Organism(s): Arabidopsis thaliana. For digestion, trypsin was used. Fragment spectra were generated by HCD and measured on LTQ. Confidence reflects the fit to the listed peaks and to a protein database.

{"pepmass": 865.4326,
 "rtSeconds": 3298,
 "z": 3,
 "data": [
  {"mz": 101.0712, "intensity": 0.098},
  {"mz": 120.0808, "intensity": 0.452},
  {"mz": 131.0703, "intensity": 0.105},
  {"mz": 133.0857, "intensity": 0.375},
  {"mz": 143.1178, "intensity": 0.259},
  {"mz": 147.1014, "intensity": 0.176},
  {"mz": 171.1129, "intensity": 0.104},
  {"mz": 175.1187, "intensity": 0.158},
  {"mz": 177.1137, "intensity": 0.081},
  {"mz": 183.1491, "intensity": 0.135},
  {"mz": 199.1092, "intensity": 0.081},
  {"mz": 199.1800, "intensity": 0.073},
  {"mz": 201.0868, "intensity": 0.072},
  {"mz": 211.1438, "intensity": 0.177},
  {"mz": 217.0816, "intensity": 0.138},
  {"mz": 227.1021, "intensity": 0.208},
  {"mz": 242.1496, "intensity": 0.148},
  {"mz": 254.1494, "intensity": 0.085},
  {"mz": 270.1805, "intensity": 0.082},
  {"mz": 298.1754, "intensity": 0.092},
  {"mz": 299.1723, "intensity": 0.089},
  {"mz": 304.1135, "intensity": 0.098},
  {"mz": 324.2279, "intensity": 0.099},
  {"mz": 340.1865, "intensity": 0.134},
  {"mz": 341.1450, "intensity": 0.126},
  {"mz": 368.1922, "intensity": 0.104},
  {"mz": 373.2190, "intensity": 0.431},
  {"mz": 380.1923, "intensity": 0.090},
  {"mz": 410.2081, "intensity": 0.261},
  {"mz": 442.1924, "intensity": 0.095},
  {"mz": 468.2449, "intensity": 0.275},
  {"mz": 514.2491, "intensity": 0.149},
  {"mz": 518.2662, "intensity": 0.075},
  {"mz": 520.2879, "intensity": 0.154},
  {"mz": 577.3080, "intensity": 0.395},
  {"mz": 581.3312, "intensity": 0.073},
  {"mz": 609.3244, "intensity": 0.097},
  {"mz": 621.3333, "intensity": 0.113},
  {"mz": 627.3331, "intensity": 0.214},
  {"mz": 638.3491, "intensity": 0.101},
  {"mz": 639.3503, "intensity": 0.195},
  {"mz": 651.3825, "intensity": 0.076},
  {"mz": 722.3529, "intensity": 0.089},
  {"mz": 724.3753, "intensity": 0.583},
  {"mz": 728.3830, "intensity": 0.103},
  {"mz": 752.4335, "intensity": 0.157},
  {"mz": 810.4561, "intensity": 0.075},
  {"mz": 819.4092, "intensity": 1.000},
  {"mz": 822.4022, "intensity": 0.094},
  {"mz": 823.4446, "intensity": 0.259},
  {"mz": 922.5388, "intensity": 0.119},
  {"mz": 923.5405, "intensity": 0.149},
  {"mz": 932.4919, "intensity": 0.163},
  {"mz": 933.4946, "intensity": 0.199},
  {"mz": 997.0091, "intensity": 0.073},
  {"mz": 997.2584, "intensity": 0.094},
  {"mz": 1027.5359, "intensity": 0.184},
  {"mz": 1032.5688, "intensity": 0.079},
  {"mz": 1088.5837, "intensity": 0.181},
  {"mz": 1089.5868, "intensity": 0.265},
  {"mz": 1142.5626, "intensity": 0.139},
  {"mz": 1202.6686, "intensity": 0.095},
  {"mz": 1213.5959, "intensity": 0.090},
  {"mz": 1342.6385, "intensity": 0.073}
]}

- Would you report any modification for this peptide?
  Nope.

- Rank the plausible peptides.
  SESPIITPNELAEADGFVFGFPTR [99%]

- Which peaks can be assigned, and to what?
  120.0808 = imm F; 171.1129 = int. TP-CO; 175.1187 = y1; 183.1491 = int. PI-CO; 199.1092 = int. TP; 201.0868 = int. AE; 211.1438 = int. PI; 217.0816 = b2; 298.1754 = int. SPI; 304.1135 = b3; 324.2279 = int. PII; 341.1450 = int. PNE; 373.2190 = y3; 442.1924 = int. TPNE; 514.2491 = b5; 520.2879 = y4; 577.3080 = y5; 609.3244 = b6-H2O; 627.3331 = b6; 724.3753 = y6; 728.3830 = b7; 823.4446 = y7; 1027.5359 = y9; 1142.5626 = y10; 1213.5959 = y11; 1342.6385 = y12
Likely interfering peptide: ISAPAAQLGLPELQLGVIPGFGGTQR (3+, m/z 864.15): 518.2662 = y5; 722.3529 = y7; 752.4335 = b8; 819.4092 = y8; 922.5388 = b10; 932.4919 = y9; 1088.5837 = y11